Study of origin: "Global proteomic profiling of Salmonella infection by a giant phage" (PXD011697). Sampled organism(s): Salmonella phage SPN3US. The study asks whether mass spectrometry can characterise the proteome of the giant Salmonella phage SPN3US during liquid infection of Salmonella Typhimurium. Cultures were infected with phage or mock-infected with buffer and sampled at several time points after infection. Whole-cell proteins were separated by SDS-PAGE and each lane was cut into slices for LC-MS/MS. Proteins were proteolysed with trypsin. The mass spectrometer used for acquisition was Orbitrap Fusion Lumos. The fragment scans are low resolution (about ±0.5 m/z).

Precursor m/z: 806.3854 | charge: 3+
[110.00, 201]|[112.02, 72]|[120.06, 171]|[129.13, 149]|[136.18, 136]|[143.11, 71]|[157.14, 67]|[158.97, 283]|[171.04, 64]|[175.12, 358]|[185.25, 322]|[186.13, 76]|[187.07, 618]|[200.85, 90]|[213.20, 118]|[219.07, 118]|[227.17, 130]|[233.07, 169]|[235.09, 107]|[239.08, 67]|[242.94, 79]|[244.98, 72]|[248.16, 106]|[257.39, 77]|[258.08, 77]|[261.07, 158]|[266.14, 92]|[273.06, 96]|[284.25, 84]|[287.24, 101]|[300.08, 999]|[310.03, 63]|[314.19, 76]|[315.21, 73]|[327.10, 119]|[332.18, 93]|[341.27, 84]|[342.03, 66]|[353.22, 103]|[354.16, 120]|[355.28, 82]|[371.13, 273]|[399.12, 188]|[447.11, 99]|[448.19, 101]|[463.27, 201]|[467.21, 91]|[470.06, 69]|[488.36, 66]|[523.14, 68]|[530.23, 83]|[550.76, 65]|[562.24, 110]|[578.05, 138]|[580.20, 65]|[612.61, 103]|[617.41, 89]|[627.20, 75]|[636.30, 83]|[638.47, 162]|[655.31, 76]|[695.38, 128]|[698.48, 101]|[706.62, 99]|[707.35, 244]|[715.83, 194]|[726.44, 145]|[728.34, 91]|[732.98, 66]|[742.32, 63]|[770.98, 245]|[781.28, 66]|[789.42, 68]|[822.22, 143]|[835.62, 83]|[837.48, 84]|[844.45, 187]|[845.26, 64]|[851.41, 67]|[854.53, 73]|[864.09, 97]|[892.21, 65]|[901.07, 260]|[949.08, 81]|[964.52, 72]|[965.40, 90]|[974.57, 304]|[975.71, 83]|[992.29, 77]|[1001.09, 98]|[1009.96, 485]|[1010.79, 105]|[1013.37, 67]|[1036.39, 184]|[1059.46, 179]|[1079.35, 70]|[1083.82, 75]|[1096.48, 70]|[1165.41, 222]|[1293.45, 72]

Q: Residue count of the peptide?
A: 20 amino acid residues.

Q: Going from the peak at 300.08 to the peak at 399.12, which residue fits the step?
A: The gap amounts to 99.04; the matching residue is valine (V) at residue mass 99.07.

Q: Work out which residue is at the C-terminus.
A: Arginine, symbol R.

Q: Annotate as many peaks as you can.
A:
ion	m/z
immonium H	110.00
immonium F	120.06
y1-H2O	157.14
a2	158.97
y1	175.12
b2	187.07
b3	300.08
y5++	354.16
b4	399.12
y3	463.27
b5	470.06
y4	578.05
b6	617.41
y5	707.35
y11++	715.83
b13-H2O++	732.98
b14-H2O++	789.42
y6	822.22
y13++	844.45
y14++	901.07
y15++	974.57
y16++	1009.96
y8	1036.39
y17++	1059.46
y9	1165.41
y10	1293.45

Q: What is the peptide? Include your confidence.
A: DALVAFLEQHQETLDEDC(+57.02)KR
Assignment confidence: 99%

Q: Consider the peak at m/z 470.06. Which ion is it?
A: m/z 470.06 is assigned as b5, that is, the first 5 residues (DALVA), charge 1+.

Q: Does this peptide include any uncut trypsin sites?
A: The peptide has 1, after K19.

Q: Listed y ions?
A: y1, y3, y4, y5, y6, y8, y9, y10, y11, y13, y14, y15, y16 and y17.

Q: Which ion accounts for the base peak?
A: Ion b3 is the peak at m/z 300.08: the first 3 residues (DAL), charge 1+.